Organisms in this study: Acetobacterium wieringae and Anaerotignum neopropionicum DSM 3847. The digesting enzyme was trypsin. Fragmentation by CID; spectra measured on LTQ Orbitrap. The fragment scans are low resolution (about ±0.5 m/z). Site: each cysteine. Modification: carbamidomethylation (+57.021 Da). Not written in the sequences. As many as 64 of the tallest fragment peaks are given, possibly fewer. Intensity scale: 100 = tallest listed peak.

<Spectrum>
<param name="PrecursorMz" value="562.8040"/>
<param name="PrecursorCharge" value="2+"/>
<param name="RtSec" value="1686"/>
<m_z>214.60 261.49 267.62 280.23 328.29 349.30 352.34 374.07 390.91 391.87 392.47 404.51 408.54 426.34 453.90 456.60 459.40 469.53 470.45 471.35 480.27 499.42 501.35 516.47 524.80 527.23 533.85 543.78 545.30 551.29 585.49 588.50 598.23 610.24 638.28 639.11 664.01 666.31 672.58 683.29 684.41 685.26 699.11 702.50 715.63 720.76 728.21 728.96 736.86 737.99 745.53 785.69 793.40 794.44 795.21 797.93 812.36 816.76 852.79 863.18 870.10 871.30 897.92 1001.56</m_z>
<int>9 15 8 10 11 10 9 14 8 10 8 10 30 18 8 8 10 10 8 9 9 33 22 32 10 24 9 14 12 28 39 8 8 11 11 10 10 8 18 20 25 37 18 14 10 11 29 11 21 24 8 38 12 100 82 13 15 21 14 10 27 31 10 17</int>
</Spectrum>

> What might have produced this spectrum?
KVVVTGVEM(ox)F, very strong

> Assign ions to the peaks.
ion	m/z
b8-H2O	794.44
b5	527.23
b7	683.29
b4	426.34
y6	699.11
b8	812.36
y5	598.23
b7-NH3	666.31

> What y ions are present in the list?
y5 and y6.